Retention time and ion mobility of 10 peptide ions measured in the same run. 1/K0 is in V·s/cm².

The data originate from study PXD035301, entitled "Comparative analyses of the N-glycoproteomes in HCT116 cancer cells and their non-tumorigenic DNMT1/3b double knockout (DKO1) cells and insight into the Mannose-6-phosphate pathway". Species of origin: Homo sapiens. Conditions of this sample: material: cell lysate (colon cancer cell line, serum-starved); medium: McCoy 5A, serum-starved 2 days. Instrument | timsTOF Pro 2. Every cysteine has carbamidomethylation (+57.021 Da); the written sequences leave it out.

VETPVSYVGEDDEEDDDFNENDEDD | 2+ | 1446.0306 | 36.6 min | 1.323
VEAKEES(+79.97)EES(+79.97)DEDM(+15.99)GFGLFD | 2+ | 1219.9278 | 47.3 min | 1.206
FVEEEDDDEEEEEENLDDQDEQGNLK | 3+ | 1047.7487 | 27.3 min | 1.139
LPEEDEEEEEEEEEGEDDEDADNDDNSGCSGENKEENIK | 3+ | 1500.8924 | 21.1 min | 1.162
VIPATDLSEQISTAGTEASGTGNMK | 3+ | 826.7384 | 34.0 min | 1.079
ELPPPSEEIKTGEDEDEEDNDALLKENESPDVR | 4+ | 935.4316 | 30.1 min | 1.038
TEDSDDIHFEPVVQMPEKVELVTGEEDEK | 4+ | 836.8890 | 39.6 min | 0.921
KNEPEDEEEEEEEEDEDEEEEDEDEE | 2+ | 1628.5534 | 20.3 min | 1.371
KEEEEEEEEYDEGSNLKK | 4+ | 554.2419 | 11.6 min | 0.793
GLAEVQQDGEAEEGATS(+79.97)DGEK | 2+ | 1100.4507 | 21.1 min | 1.176